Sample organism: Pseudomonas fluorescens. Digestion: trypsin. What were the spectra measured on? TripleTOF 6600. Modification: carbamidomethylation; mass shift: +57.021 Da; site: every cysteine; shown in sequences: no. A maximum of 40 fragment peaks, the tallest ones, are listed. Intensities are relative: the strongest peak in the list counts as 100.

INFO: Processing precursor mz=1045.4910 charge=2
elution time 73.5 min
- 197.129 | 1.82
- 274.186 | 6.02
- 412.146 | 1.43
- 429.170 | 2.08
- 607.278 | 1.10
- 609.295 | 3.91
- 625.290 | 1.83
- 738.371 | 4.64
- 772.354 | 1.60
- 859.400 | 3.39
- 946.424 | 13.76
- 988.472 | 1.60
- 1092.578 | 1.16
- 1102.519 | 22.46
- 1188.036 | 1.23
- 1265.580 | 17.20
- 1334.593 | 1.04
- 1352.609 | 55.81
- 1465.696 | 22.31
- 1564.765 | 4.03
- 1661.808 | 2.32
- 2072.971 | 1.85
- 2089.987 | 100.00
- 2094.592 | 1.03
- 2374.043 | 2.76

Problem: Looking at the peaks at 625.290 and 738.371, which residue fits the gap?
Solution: The residue mass of leucine or isoleucine (L/I) is 113.084, which matches the gap of 113.081.

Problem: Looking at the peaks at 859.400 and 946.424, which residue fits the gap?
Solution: The two peaks differ by 87.024; this matches serine (S), residue mass 87.032.

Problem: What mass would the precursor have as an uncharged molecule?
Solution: Mass (neutral) 2088.967 Da, computed as (m/z − 1.00728) × 2.

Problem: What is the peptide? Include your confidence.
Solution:
1. GQGDAPVISYGVSSYGYDVR | secure

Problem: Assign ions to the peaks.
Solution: 197.129 (int PV) | 274.186 (y2) | 412.146 (b5-NH3) | 429.170 (b5) | 607.278 (b7-H2O) | 609.295 (y5) | 625.290 (b7) | 738.371 (b8) | 772.354 (y6) | 859.400 (y7) | 946.424 (y8) | 988.472 (b10) | 1102.519 (y10) | 1265.580 (y11) | 1334.593 (y12-H2O) | 1352.609 (y12) | 1465.696 (y13) | 1564.765 (y14) | 1661.808 (y15) | 2089.987 (precursor)

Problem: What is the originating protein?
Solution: dCTP deaminase (dcd, A0A5E7R717), residues 29 to 48.